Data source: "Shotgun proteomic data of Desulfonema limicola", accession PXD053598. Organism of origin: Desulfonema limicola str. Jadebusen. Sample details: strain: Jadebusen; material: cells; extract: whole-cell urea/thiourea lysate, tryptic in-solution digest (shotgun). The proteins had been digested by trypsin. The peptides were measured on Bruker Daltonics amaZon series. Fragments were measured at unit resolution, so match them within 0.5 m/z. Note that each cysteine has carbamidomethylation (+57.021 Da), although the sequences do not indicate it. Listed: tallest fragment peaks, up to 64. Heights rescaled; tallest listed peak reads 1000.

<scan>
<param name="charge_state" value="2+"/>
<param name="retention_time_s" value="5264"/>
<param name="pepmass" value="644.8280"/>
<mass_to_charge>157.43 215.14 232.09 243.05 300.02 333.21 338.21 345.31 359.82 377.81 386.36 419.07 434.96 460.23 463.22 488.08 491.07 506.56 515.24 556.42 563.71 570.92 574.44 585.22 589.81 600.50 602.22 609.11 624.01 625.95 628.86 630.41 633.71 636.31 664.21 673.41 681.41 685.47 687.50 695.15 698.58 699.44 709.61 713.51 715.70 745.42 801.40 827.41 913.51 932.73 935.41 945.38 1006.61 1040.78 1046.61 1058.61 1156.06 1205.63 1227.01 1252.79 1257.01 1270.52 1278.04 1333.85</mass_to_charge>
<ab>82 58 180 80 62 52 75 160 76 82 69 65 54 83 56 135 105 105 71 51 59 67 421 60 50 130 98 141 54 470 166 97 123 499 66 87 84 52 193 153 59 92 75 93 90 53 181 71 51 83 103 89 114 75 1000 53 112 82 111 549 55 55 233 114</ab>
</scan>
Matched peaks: y2 (232.09) | b2 (243.05) | y3 (345.31) | y4 or a4 (460.23) | b4 (488.08) | y5-H2O (556.42) | y5 (574.44) | b5-NH3 (585.22) | b5 (602.22) | parent-H2O++ (636.31) | y6 (687.50) | y7 (801.40) | y8 (932.73) | y9 (1046.61)
Suggested sequence: LENMNLNDLGR 99%
Calculated mass: 1287.6241 Da
Precursor mass error: +13.4 ppm
Matched intensity: 39%
Protein match: Chaperonin GroEL (groL, A0A975BD65)
Observed mass: 1287.641 Da
Order taken from the database: L1-E2, N7-D8, G10-R11